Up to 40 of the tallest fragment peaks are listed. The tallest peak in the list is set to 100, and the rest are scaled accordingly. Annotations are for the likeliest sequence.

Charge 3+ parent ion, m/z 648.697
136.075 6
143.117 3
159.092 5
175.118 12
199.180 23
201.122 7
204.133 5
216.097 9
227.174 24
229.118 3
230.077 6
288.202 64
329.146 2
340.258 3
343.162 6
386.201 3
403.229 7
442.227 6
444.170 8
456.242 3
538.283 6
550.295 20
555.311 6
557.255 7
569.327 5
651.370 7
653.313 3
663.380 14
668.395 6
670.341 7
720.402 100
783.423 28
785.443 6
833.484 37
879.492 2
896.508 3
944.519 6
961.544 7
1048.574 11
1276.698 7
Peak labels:
* 720.40 = y6
* 288.20 = y2
* 833.48 = y7
* 783.42 = b7
* 227.17 = b2
* 199.18 = a2
* 550.30 = y4
* 663.38 = y5
* 175.12 = y1
* 1048.57 = y9
* 216.10 = int(SQ)
* 444.17 = int(DNVD)
* 403.23 = y3
* 651.37 = b6-NH3
* 201.12 = int(IS)
* 961.54 = y8
* 944.52 = y8-NH3
* 442.23 = int(IDNV)
* 668.40 = b6
* 343.16 = int(IDN)
* 230.08 = int(DN)
* 569.33 = b5
* 456.24 = int(LIDN)
* 229.12 = int(ID)
* 896.51 = b8
* 386.20 = y3-NH3
* 340.26 = b3
* 329.15 = int(DNV)
Match: ILIDNVDISQLGLFDLR
Assignment confidence: confident, 99%
Elemental formula: C88H146N22O27
Calculated monoisotopic mass: 1943.0728 Da
Intensity explained: 87%
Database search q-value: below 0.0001
Protein match: Oligomycin resistance ATP-dependent permease YOR1 (YOR1, P53049)
Residues: 1271-1287
Organism: Saccharomyces cerevisiae

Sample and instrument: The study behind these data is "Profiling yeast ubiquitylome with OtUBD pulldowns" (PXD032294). Derived from Saccharomyces cerevisiae. Recorded for this sample: material: whole cell lysate, affinity pulldown eluate; medium: YPD; time: mid-exponential phase. enzyme=trypsin. Instrument used: Q Exactive.